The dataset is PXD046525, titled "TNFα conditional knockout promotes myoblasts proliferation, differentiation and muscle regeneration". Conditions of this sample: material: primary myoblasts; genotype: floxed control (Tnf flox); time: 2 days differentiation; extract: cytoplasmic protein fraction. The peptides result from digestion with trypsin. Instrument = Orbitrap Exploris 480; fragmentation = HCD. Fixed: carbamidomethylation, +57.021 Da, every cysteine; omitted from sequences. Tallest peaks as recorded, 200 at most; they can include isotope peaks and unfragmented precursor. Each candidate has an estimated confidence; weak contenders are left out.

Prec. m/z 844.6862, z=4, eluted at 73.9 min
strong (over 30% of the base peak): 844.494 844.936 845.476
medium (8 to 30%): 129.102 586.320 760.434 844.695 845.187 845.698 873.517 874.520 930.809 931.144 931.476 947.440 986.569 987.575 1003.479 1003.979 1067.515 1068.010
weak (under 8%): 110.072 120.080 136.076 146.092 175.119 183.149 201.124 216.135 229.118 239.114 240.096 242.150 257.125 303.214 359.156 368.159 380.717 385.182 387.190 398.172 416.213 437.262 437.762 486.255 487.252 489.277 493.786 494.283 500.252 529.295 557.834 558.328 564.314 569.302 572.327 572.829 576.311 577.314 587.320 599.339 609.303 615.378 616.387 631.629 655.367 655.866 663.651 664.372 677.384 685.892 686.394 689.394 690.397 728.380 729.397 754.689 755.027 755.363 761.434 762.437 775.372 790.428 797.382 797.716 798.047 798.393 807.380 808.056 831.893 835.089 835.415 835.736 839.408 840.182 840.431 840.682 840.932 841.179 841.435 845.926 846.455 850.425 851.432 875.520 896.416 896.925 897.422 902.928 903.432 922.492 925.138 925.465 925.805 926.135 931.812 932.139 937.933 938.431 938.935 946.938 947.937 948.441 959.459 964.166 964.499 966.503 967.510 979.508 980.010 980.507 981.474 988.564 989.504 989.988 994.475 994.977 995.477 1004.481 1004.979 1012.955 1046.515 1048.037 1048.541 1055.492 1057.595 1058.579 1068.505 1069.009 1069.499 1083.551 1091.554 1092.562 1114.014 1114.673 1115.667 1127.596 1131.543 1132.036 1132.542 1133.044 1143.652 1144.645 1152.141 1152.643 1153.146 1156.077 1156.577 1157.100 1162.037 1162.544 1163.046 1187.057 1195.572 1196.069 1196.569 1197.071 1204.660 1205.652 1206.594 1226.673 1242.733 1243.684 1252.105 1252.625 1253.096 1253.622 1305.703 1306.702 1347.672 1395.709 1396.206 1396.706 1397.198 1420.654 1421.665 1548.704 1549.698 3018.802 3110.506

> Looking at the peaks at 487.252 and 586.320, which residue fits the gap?
They sit 99.068 apart, and that matches valine (V) (residue mass 99.068).

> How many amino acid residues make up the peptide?
Length: 30 residues.

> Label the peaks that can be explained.
| m/z | ion |
|---|---|
| 175.119 | y1 |
| 303.214 | y2 |
| 489.277 | y4 |
| 576.311 | y5 |
| 689.394 | y6 |
| 760.434 | y7 |
| 380.717 | y7(2+) |
| 873.517 | y8 |
| 437.262 | y8(2+) |
| 1114.673 | y10 |
| 557.834 | y10(2+) |
| 1242.733 | y11 |
| 685.892 | y12(2+) |
| 979.508 | y17(2+) |
| 1048.037 | y18(2+) |
| 1091.554 | y19(2+) |
| 1156.077 | y20(2+) |
| 1395.709 | y24(2+) |
| 930.809 | y24(3+) |
| 216.135 | b2 |
| 416.213 | b4 |
| 487.252 | b5 |
| 586.320 | b6 |
| 966.503 | b9 |
| 831.893 | b15(2+) |
| 896.416 | b16(2+) |
| 946.938 | b17(2+) |
| 631.629 | b17(3+) |
| 1003.479 | b18(2+) |
| 1067.515 | b19(2+) |
| 1131.543 | b20(2+) |
| 754.689 | b20(3+) |
| 1195.572 | b21(2+) |
| 797.382 | b21(3+) |
| 1252.105 | b22(2+) |
| 677.384 | y12-17(2+) |
| 569.302 | b6-17 |
| 937.933 | b17-18(2+) |
| 994.475 | b18-18(2+) |
| 1187.057 | b21-17(2+) |
| 558.328 | a6 |
| 840.182 | prec-18(4+) |
| 840.431 | prec-17(4+) |
| 201.124 | internal LS |
| 242.150 | internal IQ |
| 257.125 | internal QQ |
| 359.156 | internal SEAA |
| 385.182 | internal QQQ |
| 609.303 | internal PPWVE |
| 110.072 | imm(H) |
| 437.762 | y8(2+)+i |
| 577.314 | y5+i |
| 587.320 | b6+i |
| 686.394 | y12(2+)+i |
| 690.397 | y6+i |
| 755.027 | b20(3+)+i |
| 755.363 | b20(3+)+2i |
| 761.434 | y7+i |
| 762.437 | y7+2i |
| 797.716 | b21(3+)+i |
| 798.047 | b21(3+)+2i |
| 840.682 | prec-17(4+)+i |
| 840.932 | prec-17(4+)+2i |
| 841.179 | prec-17(4+)+3i |
| 874.520 | y8+i |
| 875.520 | y8+2i |
| 896.925 | b16(2+)+i |
| 897.422 | b16(2+)+2i |
| 931.144 | y24(3+)+i |
| 931.476 | y24(3+)+2i |
| 931.812 | y24(3+)+3i |
| 938.431 | b17-18(2+)+i |
| 938.935 | b17-18(2+)+2i |
| 947.440 | b17(2+)+i |
| 947.937 | b17(2+)+2i |
| 948.441 | b17(2+)+3i |
| 967.510 | b9+i |
| 980.010 | y17(2+)+i |
| 980.507 | y17(2+)+2i |
| 994.977 | b18-18(2+)+i |
| 995.477 | b18-18(2+)+2i |
| 1003.979 | b18(2+)+i |
| 1004.481 | b18(2+)+2i |
| 1004.979 | b18(2+)+3i |
| 1048.541 | y18(2+)+i |
| 1068.010 | b19(2+)+i |
| 1068.505 | b19(2+)+2i |
| 1069.009 | b19(2+)+3i |
| 1132.036 | b20(2+)+i |
| 1132.542 | b20(2+)+2i |
| 1133.044 | b20(2+)+3i |
| 1156.577 | y20(2+)+i |
| 1196.069 | b21(2+)+i |
| 1196.569 | b21(2+)+2i |
| 1197.071 | b21(2+)+3i |
| 1396.206 | y24(2+)+i |
| 1396.706 | y24(2+)+2i |
| 1397.198 | y24(2+)+3i |

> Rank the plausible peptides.
KSEAAVPPWVESHDEETIQQQILALSADKR [0.99]
Probably mixed in: VETGVLKPGM[Oxidation]VVTFAPVNVTTEVK (3+), giving b2 229.118, b4 387.190, b5 486.255, b6 599.339, y7 790.428, y10 1057.595, y11 1204.660, y12 1305.703